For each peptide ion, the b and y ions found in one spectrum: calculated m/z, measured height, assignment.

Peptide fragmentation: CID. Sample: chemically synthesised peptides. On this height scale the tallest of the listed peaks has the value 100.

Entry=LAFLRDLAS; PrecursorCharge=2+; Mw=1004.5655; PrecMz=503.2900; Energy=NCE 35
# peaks
900.530 , 27 "b(8)"
892.489 , 4 "y(8)"
829.493 , 29 "b(7)"
821.452 , 36 "y(7)"
716.409 , 8 "b(6)"
674.383 , 11 "y(6)"
601.382 , 6 "b(5)"
561.299 , 11 "y(5)"
450.769 , 100 "b(8)^2"
446.748 , 5 "y(8)^2"
445.281 , 4 "b(4)"
415.250 , 11 "b(7)^2"
411.229 , 25 "y(7)^2"
405.198 , 1 "y(4)"
358.708 , 2 "b(6)^2"
332.197 , 6 "b(3)"
281.153 , 3 "y(5)^2"
185.128 , 9 "b(2)"
177.087 , 6 "y(2)"

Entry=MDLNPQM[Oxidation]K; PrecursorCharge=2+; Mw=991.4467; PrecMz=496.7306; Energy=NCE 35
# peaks
861.413 , 20 "y(7)"
846.348 , 6 "b(7)"
746.387 , 44 "y(6)"
699.313 , 2 "b(6)"
633.302 , 54 "y(5)"
519.260 , 100 "y(4)"
474.202 , 52 "b(4)"
431.210 , 3 "y(7)^2"
422.207 , 2 "y(3)"
373.697 , 21 "y(6)^2"
360.159 , 26 "b(3)"
294.148 , 5 "y(2)"
247.075 , 28 "b(2)"

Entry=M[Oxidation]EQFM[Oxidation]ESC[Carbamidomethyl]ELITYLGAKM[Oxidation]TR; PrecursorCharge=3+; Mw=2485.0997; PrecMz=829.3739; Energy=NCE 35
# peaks
1531.611 , 3 "b(12)"
1430.564 , 3 "b(11)"
1317.480 , 4 "b(10)"
1204.396 , 4 "b(9)"
1169.635 , 10 "y(10)"
1156.501 , 3 "b(19)^2"
1105.518 , 71 "y(18)^2"
1075.353 , 4 "b(8)"
1056.551 , 17 "y(9)"
1041.489 , 100 "y(17)^2"
1032.460 , 7 "b(17)^2"
967.955 , 80 "y(16)^2"
955.503 , 11 "y(8)"
915.322 , 3 "b(7)"
894.437 , 53 "y(15)^2"
792.440 , 11 "y(7)"
786.400 , 19 "y(13)^2"
706.384 , 9 "y(12)^2"
699.248 , 11 "b(5)"
679.356 , 21 "y(6)"
641.863 , 10 "y(11)^2"
622.334 , 7 "y(5)"
585.321 , 10 "y(10)^2"
552.212 , 14 "b(4)"
551.297 , 4 "y(4)"
528.779 , 7 "y(9)^2"
478.255 , 1 "y(8)^2"
423.202 , 4 "y(3)"
405.144 , 23 "b(3)"
396.723 , 3 "y(7)^2"
340.181 , 3 "y(6)^2"
277.085 , 9 "b(2)"